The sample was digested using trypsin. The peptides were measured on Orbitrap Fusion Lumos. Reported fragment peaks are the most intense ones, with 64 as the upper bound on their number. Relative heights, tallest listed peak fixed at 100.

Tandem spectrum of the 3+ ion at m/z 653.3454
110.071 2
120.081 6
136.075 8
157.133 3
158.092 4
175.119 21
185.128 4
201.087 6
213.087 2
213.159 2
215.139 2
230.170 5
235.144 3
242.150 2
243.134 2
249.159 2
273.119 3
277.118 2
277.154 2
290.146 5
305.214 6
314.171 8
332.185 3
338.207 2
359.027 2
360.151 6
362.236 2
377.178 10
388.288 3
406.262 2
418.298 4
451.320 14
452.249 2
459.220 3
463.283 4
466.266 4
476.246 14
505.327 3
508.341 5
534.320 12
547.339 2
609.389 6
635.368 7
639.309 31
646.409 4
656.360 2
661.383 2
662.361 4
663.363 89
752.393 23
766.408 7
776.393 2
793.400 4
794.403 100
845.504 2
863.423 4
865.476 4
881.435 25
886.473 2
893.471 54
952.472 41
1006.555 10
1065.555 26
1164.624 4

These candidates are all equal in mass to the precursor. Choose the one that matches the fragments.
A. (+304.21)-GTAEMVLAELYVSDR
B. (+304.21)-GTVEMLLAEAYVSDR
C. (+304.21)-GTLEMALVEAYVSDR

The answer is A. b and y ions with a match: 17 for A, 7 for B and 7 for C.

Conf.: secure
Fragment annotation: 136.075 (imm(Y)); 157.133 (int(LA-CO)); 158.092 (y1-NH3); 175.119 (y1); 185.128 (int(LA)); 201.087 (int(AE)); 213.159 (int(VL)); 215.139 (int(EL-CO)); 243.134 (int(EL)); 249.159 (int(LY-CO)); 273.119 (y2-NH3); 277.154 (int(LY)); 290.146 (y2); 305.214 (whole tag); 314.171 (int(LAE)); 360.151 (y3-NH3); 362.236 (b1); 377.178 (y3); 459.220 (y4-NH3); 463.283 (b2); 476.246 (y4); 534.320 (b3); 635.368 (a4); 639.309 (y5); 663.363 (b4); 752.393 (y6); 766.408 (a5); 776.393 (b5-H2O); 794.403 (b5); 863.423 (y7-H2O); 865.476 (a6); 881.435 (y7); 893.471 (b6); 952.472 (y8); 1006.555 (b7); 1065.555 (y9); 1164.624 (y10)